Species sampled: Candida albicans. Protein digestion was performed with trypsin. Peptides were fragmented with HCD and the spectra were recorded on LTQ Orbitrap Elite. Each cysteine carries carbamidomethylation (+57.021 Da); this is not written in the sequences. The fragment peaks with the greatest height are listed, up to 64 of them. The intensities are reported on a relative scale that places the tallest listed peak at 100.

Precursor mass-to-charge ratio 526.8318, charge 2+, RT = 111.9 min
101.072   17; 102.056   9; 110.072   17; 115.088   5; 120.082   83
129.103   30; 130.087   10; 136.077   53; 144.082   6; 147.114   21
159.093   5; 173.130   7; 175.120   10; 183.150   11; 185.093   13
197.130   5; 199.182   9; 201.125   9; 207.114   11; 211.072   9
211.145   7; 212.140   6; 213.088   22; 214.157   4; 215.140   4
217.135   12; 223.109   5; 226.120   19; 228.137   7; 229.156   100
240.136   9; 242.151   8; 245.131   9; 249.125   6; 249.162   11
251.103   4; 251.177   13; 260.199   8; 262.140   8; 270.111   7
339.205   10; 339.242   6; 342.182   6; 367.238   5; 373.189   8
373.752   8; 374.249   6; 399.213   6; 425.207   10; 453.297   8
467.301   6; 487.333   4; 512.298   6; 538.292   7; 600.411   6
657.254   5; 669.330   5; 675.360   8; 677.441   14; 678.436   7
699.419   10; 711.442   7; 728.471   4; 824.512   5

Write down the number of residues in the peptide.
9 amino acid residues.

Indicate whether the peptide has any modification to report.
Nope.

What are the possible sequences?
{"FPQIKPIPL": "good"}

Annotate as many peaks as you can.
229.156 y2, 453.297 y8++, 245.131 b2, 373.189 b3, 824.512 b7, 211.145 y2-H2O, 217.135 a2, 339.205 internal PQI, 339.242 internal IKP, 467.301 internal PQIK, 677.441 internal PQIKPI, 101.072 immonium Q, 120.082 immonium F

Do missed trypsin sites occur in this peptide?
No.